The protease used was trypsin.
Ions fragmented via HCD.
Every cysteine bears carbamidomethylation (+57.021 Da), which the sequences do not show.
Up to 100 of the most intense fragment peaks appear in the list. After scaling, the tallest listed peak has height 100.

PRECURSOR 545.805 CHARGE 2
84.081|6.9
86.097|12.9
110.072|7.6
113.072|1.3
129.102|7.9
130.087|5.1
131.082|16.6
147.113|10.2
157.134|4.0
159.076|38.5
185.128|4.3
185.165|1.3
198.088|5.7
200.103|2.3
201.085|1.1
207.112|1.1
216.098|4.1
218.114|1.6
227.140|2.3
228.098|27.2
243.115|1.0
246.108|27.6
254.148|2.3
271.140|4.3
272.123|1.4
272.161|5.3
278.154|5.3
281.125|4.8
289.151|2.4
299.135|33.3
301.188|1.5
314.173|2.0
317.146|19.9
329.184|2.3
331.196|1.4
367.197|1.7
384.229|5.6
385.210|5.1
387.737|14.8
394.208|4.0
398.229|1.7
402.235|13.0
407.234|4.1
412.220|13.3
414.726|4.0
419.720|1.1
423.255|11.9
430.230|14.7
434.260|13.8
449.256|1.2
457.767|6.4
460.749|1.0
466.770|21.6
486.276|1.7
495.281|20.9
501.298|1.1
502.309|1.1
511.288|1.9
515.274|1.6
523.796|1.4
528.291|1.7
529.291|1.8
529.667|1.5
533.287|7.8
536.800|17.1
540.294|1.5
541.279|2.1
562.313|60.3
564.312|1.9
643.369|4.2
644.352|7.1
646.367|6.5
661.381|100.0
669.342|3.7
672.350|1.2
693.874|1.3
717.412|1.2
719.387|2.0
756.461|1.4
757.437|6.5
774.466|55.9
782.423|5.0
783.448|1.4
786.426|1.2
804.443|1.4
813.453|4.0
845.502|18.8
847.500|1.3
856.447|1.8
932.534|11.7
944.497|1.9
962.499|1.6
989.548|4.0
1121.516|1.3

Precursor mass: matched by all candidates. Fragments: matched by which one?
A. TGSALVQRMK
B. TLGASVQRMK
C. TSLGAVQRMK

A

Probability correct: 0.99
Fragment annotation:
  147.113 y1
  278.154 y2
  562.313 y4
  661.381 y5
  331.196 y5^2+
  774.466 y6
  387.737 y6^2+
  845.502 y7
  423.255 y7^2+
  932.534 y8
  466.770 y8^2+
  989.548 y9
  495.281 y9^2+
  159.076 b2
  246.108 b3
  317.146 b4
  430.230 b5
  813.453 b8
  407.234 b8^2+
  944.497 b9
  129.102 y1-H2O
  130.087 y1-NH3
  644.352 y5-NH3
  757.437 y6-NH3
  457.767 y8-H2O^2+
  486.276 y9-H2O^2+
  228.098 b3-H2O
  299.135 b4-H2O
  412.220 b5-H2O
  511.288 b6-H2O
  398.229 b8-H2O^2+
  131.082 a2
  218.114 a3
  289.151 a4
  402.235 a5
  536.800 p-H2O^2+
  157.134 internal AL-CO
  185.128 internal AL
  198.088 internal GSA-H2O
  216.098 internal GSA
  254.148 internal SAL-H2O
  272.161 internal SAL
  329.184 internal GSAL
  515.274 internal VQRM
  84.081 immonium K-NH3
  86.097 immonium L/I